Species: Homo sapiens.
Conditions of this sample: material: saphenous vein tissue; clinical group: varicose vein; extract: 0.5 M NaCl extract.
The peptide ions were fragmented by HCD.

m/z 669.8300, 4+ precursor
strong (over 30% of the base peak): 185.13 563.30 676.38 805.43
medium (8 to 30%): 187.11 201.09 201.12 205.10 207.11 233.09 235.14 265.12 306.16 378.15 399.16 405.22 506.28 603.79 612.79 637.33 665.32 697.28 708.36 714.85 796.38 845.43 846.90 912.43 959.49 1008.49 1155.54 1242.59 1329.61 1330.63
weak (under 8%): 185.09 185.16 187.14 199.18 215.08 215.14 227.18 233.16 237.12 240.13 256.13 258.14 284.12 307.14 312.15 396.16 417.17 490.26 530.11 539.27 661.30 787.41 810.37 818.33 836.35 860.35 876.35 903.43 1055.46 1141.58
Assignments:
490.26 → y5
637.33 → y6 +F
708.36 → y7 +A
845.43 → y8 +H
1008.49 → y9 +Y
1155.54 → y10 +F
1242.59 → y11 +S
1329.61 → y12 +S
665.32 → y12++
714.85 → y13++ +V
796.38 → y14++ +Y
846.90 → y15++ +T
912.43 → y16++ +M
258.14 → y2-NH3
237.12 → y5-NH3++
612.79 → y11-H2O++
903.43 → y16-H2O++
1330.63 → b11-NH3
378.15 → int(MTY-H2O)
396.16 → int(MTY)
Best hit: (carb)-RPDEKAIMTYVSSFYHAFSGAQK (confidence 0.99)
Formula: C120H178N32O36S
Monoisotopic mass: 2675.2802 Da
Share of listed intensity explained: 34%
Backbone bonds with an ion: 12 of 22
Observed mass: 2675.291 Da